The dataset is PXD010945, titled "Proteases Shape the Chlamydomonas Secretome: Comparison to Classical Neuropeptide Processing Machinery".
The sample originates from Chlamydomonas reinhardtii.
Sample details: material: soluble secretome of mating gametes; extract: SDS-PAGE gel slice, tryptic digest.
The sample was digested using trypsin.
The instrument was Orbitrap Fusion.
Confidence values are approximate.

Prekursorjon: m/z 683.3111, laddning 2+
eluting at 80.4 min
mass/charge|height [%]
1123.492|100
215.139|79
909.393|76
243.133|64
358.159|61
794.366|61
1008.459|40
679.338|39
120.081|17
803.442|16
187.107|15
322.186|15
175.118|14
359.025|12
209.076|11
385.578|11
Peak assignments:
Imm-F: 120.081
y1: 175.118
a2: 215.139
b2: 243.133
y2: 322.186
b3: 358.159
y5: 679.338
y6: 794.366
y7: 909.393
y8: 1008.459
y9: 1123.492
Hits: {"LEDVDDVEEFR": "99%"}
PTMs: none | Precursor error: -1.4 ppm | Backbone bonds with an ion: 7 of 10 | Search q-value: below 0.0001 | Measured neutral mass: 1364.608 Da | Order taken from the database: L1-E2, V7-E9